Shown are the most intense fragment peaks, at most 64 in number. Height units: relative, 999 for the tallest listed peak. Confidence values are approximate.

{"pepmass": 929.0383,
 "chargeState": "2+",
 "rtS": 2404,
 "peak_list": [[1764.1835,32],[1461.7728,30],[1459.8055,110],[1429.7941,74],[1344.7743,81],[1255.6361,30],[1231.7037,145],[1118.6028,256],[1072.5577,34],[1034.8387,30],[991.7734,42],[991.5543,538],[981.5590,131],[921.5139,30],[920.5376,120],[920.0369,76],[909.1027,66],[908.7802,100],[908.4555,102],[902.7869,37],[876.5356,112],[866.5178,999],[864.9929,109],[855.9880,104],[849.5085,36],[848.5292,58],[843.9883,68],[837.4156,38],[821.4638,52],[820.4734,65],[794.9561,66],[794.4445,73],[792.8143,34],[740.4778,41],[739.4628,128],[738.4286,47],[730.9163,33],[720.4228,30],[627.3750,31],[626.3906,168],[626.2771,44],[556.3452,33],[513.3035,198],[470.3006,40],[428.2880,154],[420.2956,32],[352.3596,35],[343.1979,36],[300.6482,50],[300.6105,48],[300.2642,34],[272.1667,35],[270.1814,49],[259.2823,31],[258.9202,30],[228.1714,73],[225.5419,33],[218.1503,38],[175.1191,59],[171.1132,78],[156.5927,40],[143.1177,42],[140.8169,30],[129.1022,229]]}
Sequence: GIVKDIIHDPGRGAPLAK
Probability: 99%
PTMs: none; Formula: C83H141N25O23; Precursor mass error: -0.6 ppm; Share of listed intensity explained: 73%; Backbone bonds with an ion: 12 of 17; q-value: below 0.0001; Protein: Large ribosomal subunit protein uL2 (RPL8, P62917); Order not fixed by the main ion series: G1-I2, P10-R12, G13-A14, P15-L16
Fragment annotation: 129.10 (y1-H2O) | 143.12 (a2) | 171.11 (b2) | 218.15 (y2) | 228.17 (internal VK) | 270.18 (b3) | 343.20 (internal VKD) | 428.29 (y4) | 470.30 (internal KDII) | 513.30 (b5) | 556.35 (y6) | 626.39 (b6) | 739.46 (b7) | 794.44 (y15^2) | 820.47 (b16^2) | 843.99 (y16^2) | 849.51 (y9-NH3) | 855.99 (b17^2) | 866.52 (y9) | 876.54 (b8) | 920.04 (parent-H2O^2) | 920.54 (parent-NH3^2) | 981.56 (y10) | 991.55 (b9) | 1118.60 (y11) | 1231.70 (y12) | 1344.77 (y13) | 1429.79 (b14) | 1459.81 (y14)

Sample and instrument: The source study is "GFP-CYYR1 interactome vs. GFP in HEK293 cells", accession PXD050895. Sample origin: Homo sapiens. Recorded for this sample: strain: HEK293; material: cell lysate; extract: GFP-Trap affinity pull-down. Protease: trypsin. Recorded with HCD fragmentation (instrument: Q Exactive HF-X).